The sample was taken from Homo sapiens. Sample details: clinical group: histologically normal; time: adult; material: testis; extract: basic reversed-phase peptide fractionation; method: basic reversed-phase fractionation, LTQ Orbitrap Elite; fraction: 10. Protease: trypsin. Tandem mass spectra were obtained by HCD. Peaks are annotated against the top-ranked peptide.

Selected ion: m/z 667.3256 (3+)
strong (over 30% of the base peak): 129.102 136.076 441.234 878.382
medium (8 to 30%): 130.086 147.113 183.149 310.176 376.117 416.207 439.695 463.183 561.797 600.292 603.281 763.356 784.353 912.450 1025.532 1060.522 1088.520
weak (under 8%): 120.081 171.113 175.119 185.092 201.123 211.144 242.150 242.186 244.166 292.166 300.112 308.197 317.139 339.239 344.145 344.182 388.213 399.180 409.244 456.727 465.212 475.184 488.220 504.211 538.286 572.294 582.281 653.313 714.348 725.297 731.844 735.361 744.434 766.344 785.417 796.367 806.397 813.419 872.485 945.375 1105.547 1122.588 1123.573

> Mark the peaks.
878.38 = b7, 136.08 = imm Y, 129.10 = y1-H2O, 310.18 = y2, 147.11 = y1, 784.35 = y6, 912.45 = y7, 130.09 = y1-NH3, 416.21 = b3, 183.15 = internal PL-CO, 1088.52 = b9, 561.80 = y9^2+, 600.29 = b5, 1060.52 = a9, 463.18 = internal PSYD, 763.36 = b6, 439.70 = b7^2+, 376.12 = internal MDE, 1025.53 = y8, 211.14 = internal PL, 388.21 = a3, 317.14 = b2, 300.11 = b2-NH3, 1122.59 = y9, 766.34 = y6-H2O, 538.29 = y4, 731.84 = b12^2+, 796.37 = b13^2+, 714.35 = internal PLKMDE, 409.24 = y3, 735.36 = a6, 653.31 = y5, 456.73 = y7^2+, 582.28 = b5-H2O, 488.22 = b8^2+, 475.18 = internal MDEV, 344.15 = internal DEV, 504.21 = internal KMDE, 292.17 = y2-H2O, 242.19 = internal LK, 399.18 = b3-NH3, 339.24 = internal PLK, 185.09 = internal PS, 572.29 = a5

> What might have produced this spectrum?
C(cam)RVPSYDPLKMDEVYK
Est. probability: 99%

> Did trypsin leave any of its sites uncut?
2: after R2 and K10.

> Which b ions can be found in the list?
b2, b3, b5, b6, b7, b8, b9, b12 and b13.

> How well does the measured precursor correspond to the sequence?
The theoretical m/z is 667.3254, which gives an error of +0.3 ppm.